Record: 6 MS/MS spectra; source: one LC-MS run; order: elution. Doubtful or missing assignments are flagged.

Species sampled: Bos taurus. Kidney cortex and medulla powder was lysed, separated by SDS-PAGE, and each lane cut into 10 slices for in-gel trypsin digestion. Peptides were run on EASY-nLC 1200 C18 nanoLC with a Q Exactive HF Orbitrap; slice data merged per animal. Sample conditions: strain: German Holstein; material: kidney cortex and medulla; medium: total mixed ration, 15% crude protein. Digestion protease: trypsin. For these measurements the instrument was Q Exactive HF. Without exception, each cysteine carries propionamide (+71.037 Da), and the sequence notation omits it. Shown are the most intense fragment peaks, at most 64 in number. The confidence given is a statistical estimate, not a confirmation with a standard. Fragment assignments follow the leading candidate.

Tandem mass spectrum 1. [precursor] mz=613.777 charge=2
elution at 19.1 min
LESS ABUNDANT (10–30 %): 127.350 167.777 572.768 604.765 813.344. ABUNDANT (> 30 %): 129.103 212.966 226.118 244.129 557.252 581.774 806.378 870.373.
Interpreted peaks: 244.129 -> b2 +KD, 129.103 -> y1-H2O, 226.118 -> b2-H2O, 604.765 -> precursor-NH3++
Candidate peptides:
1) KDDSEFGNWK at M+1 (confidence 0.50)
Precursor neutral mass: 1225.539 Da (M+1 peak)

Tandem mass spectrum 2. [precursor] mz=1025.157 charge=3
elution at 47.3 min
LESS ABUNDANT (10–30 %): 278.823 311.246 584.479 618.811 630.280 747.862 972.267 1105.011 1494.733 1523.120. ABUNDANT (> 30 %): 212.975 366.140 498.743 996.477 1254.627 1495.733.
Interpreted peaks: nothing assigned
Candidate peptides: no reliable match
Precursor neutral mass: 3072.449 Da

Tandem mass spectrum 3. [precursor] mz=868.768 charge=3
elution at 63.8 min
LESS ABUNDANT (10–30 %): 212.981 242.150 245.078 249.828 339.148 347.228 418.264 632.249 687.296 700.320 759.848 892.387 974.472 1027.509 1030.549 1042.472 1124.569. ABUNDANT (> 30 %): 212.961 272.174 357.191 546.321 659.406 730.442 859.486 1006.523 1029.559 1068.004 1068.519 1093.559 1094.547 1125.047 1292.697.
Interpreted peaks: 347.228 -> y3 +SLK, 418.264 -> y4 +A, 546.321 -> y5 +Q, 659.406 -> y6 +L, 730.442 -> y7 +A, 859.486 -> y8 +E, 1006.523 -> y9 +M(ox), 1093.559 -> y10 +S, 1068.004 -> y20++, 357.191 -> b3 +VAW, 1027.509 -> b9, 1029.559 -> y10-CH4SO, 242.150 -> internal LQ
Candidate peptides:
1) VAWIN(deam)GKQEEGANLSM(ox)EALQASLK (confidence 0.80)
2) VAWINGKQ(deam)EEGANLSM(ox)EALQASLK (confidence 0.05)
Precursor neutral mass: 2603.282 Da

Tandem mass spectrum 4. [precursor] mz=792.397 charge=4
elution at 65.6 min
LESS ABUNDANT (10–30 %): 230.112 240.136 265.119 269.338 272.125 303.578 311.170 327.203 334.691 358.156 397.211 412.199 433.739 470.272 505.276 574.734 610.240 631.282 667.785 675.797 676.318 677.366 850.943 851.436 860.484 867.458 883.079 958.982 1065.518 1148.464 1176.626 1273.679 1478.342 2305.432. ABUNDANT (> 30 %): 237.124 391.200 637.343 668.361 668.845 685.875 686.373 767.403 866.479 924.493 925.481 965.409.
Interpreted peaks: 470.272 -> y4, 668.361 -> y6 +PT, 334.691 -> y6++, 866.479 -> y8 +PT, 433.739 -> y8++, 1176.626 -> y12, 1273.679 -> y13 +P, 637.343 -> y13++, 685.875 -> y14++ +P, 965.409 -> b10, 677.366 -> y14-NH3++, 1148.464 -> b13-H2O, 240.136 -> internal PAA, 272.125 -> internal AEA, 311.170 -> internal PAAA, 397.211 -> internal PTPT, 505.276 -> internal PPPAAA, 686.373 -> y14++ isotope
Candidate peptides:
1) SPGAFDM(ox)SGVGGSLAEAVGSPPPAAAPTPTPPTR at M+3 (confidence 0.45)
2) SP(ox)GAFDMSGVGGSLAEAVGSPPPAAAPTPTPPTR at M+3 (confidence 0.10)
Precursor neutral mass: 3165.559 Da (M+3 peak)

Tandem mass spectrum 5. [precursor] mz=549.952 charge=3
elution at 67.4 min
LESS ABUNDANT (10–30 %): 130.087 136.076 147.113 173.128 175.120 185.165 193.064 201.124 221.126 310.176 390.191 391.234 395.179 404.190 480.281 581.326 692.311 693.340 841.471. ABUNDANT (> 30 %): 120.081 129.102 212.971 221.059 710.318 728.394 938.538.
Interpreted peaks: 147.113 -> y1 +K, 310.176 -> y2 +Y, 480.281 -> y4 +AV, 581.326 -> y5 +T, 728.394 -> y6 +F, 841.471 -> y7 +L, 938.538 -> y8 +P, 221.059 -> b2 +GM(diox), 710.318 -> b6, 404.190 -> b7++ +P, 129.102 -> y1-H2O, 130.087 -> y1-NH3, 391.234 -> y3-H2O, 692.311 -> b6-H2O, 395.179 -> b7-H2O++, 193.064 -> a2, 120.081 -> immonium F, 136.076 -> immonium Y
Candidate peptides:
1) GM(diox)VDKFPLFTAVYK (confidence 0.90)
Mods: dioxidation on M2
Intensity explained: 79%
Bond coverage: 8 of 13
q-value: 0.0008
Precursor neutral mass: 1646.834 Da

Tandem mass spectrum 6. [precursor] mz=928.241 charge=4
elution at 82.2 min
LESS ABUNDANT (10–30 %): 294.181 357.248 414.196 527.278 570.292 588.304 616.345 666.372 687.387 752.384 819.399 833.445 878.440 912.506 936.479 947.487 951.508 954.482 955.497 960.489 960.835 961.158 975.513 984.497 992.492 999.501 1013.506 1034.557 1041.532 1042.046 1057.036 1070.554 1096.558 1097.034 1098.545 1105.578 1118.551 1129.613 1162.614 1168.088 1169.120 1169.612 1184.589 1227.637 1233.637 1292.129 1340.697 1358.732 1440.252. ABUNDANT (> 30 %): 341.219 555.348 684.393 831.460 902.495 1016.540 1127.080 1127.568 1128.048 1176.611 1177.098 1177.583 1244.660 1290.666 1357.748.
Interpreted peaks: 357.248 -> y3 +LPK, 555.348 -> y5 +PT, 684.393 -> y6 +E, 831.460 -> y7 +F, 902.495 -> y8 +A, 1016.540 -> y9 +N, 1129.613 -> y10 +L, 1244.660 -> y11 +D, 1357.748 -> y12 +I, 341.219 -> b3 +LVQ, 616.345 -> b5 +FQ, 687.387 -> b6 +A, 1042.046 -> b20++, 1070.554 -> b21++ +G, 1127.568 -> b23++ +GG, 1177.098 -> b24++ +V, 1233.637 -> b25++ +I, 1440.252 -> b29++, 960.489 -> b29+++, 1118.551 -> b33+++, 666.372 -> y6-H2O, 999.501 -> y9-NH3, 1227.637 -> y11-NH3, 1340.697 -> y12-NH3, 947.487 -> b18-H2O++, 1168.088 -> b24-H2O++, 414.196 -> internal DLNA
Candidate peptides:
1) LVQFQAPH(ox)LAGPHLGLESGNGGGVIDLNAFEPTLPK (confidence 0.10)
2) LVQFQAPHLAGPH(ox)LGLESGNGGGVIDLNAFEPTLPK (confidence 0.10)
3) LVQFQAPHLAGP(ox)HLGLESGNGGGVIDLNAFEPTLPK (confidence 0.05)
4) LVQFQAP(ox)HLAGPHLGLESGNGGGVIDLNAFEPTLPK (confidence 0.05)
Precursor neutral mass: 3708.935 Da